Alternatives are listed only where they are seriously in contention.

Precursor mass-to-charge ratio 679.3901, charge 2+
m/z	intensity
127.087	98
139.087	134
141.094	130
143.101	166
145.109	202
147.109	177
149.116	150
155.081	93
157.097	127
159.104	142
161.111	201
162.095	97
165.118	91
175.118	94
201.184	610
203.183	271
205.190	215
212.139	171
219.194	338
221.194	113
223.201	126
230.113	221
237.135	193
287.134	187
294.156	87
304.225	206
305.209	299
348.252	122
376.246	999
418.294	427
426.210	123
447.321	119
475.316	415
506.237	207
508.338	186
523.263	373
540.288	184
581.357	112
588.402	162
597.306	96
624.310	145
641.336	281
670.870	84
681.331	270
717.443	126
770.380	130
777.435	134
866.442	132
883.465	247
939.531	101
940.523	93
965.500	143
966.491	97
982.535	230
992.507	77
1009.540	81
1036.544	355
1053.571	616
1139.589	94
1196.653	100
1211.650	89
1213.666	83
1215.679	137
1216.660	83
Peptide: (itraq8)-AVIETPRGPN (confidence 99%)
Molecular formula: C52[13C]7H100N17[15N]O18; Monoisotopic mass: 1356.7668 Da; Explained intensity: 36%; Observed mass: 1356.766 Da; Cleavage: one end was not made by the enzyme
Peak labels: 230.11 [y2], 287.13 [y3], 540.29 [y5], 641.34 [y6], 770.38 [y7], 883.47 [y8], 982.54 [y9], 376.25 [b1], 475.32 [b2], 588.40 [b3], 717.44 [b4], 426.21 [y4-NH3], 523.26 [y5-NH3], 624.31 [y6-NH3], 866.44 [y8-NH3], 965.50 [y9-NH3], 348.25 [a1], 447.32 [a2], 670.87 [p-NH3^2]

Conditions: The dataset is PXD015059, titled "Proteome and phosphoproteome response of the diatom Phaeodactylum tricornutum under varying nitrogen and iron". The sample was taken from Phaeodactylum tricornutum. Recorded for this sample: material: cells. The protease here was trypsin. Tandem mass spectra were obtained on LTQ Orbitrap Velos.